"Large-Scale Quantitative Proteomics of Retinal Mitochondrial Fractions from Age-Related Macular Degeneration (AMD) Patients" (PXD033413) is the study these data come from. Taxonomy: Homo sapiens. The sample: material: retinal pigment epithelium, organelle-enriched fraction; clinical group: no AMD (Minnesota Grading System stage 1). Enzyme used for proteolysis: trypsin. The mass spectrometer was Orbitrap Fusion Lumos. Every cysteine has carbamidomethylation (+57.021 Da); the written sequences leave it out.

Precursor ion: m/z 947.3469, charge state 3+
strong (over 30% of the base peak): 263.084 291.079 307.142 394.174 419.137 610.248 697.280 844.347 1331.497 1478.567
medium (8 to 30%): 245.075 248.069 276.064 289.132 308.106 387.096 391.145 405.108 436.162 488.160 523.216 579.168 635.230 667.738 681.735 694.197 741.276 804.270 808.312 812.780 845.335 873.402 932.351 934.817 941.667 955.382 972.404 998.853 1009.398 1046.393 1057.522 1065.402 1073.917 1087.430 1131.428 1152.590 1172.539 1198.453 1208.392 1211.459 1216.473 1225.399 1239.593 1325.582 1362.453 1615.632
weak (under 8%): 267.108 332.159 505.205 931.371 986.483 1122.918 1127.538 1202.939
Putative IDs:
  CFQ[-17.0265]CDENKCHFDEDQFSSESCK - leaning
  CFQCDEN[-17.0265]KCHFDEDQFSSESCK - doubtful
Same sequence; the site is what is uncertain.
Ion assignments (first sequence): int DE 245.075, int SC 248.069, int CD 276.064, y2-H2O 289.132, y2 307.142, b2 308.106, int Q[-17.0265]CD 387.096, a3 391.145, y3 394.174, int CDE 405.108, b3 419.137, int DEDQ 488.160, y4-H2O 505.205, y4 523.216, b4 579.168, y5 610.248, b10^2 681.735, b5 694.197, y6 697.280, b12-NH3^2 804.270, y13^2 808.312, b12^2 812.780, y7 844.347, b14^2 934.817, precursor-NH3^3 941.667, y8-NH3 955.382, y8 972.404, b15^2 998.853, y16^2 1009.398, y17-NH3^2 1065.402, y17^2 1073.917, y9 1087.430, y18-NH3^2 1122.918, y18^2 1131.428, y10-H2O 1198.453, y19-NH3^2 1202.939, y19^2 1211.459, y10 1216.473, b9 1225.399, y11 1331.497, b10 1362.453, y12 1478.567, y13 1615.632